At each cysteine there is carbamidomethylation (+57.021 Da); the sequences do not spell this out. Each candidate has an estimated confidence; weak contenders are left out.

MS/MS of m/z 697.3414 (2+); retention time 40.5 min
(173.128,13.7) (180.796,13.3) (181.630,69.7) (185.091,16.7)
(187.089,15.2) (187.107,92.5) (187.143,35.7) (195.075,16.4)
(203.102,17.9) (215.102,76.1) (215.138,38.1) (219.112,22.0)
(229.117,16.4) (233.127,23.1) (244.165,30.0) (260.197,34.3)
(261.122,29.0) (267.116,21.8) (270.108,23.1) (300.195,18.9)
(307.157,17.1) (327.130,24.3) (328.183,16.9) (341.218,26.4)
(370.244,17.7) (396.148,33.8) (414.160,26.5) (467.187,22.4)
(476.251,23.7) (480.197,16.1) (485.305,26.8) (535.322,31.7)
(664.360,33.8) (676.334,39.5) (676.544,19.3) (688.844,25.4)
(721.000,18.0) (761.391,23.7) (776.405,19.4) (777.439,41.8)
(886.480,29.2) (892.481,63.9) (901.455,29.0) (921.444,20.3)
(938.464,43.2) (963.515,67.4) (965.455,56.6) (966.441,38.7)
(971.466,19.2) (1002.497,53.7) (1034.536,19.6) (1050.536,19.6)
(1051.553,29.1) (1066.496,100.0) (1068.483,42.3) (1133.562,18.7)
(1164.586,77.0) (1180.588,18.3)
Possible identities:
1. DVITGM[Oxidation]NNWSIK (90%)
Bond coverage: 5 of 11
Protein match: Golgi to ER traffic protein 4 (GET4, Q12125)
Position in protein: 114-125
Observed mass: 1392.668 Da
What each peak is:
y2	260.20
y6	761.39
y8	965.46
y9	1066.50
b2	215.10
b3	328.18
y8-CH4SO	901.46
y9-CH4SO	1002.50
a2	187.11
a3	300.20

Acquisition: Sampled organism(s): Saccharomyces cerevisiae. The study asks which proteins, especially retromer cargoes, accumulate in the vacuole when the retromer subunit Vps35 is missing. Vacuoles were isolated from wild-type and vps35 deletion budding yeast grown to stationary phase and compared by label-free proteomics. Recorded for this sample: strain: BY4741; material: isolated vacuoles; genotype: vps35 deletion; time: stationary phase. enzyme=trypsin. Fragment spectra were generated by HCD and measured on Orbitrap Eclipse.